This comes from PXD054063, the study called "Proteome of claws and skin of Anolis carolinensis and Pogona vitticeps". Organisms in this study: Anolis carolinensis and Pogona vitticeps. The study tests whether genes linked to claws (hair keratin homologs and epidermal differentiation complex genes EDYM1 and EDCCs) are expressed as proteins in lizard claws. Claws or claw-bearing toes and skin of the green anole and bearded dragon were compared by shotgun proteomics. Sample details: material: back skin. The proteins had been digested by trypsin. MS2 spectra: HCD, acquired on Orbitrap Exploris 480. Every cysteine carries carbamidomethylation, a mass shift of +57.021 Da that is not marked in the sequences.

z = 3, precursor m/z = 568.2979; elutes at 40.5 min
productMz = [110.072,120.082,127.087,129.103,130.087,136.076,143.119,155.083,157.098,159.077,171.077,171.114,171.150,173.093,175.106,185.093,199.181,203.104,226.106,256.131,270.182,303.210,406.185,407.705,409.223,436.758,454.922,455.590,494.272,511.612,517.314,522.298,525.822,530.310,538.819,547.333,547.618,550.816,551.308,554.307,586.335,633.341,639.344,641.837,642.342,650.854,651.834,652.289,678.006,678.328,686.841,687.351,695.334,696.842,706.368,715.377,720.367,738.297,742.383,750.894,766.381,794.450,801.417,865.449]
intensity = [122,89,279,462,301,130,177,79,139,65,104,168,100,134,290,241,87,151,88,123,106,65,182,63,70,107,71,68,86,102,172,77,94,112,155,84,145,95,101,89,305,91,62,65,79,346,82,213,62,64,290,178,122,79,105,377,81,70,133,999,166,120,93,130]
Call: TTAEEALDRINADRK (99%)
Mods: none; Theoretical neutral mass: 1701.8646 Da; From protein: Fetuin-B (FETUB, A0A6J0V010); Protein positions: 41-55; Protein's organism: Pogona vitticeps; Residues the ladder does not order: R9-K15
Assignments: 129.103 y1-H2O; 130.087 y1-NH3; 155.083 internal TA-H2O; 173.093 internal TA; 175.106 a2; 185.093 b2-H2O; 203.104 b2; 256.131 b3-H2O; 436.758 y7²⁺; 494.272 y8²⁺; 550.816 y9²⁺; 586.335 y10²⁺; 642.342 y11-NH3²⁺; 650.854 y11²⁺; 706.368 y12-H2O²⁺; 715.377 y12²⁺; 742.383 y13-NH3²⁺; 750.894 y13²⁺; 801.417 y14²⁺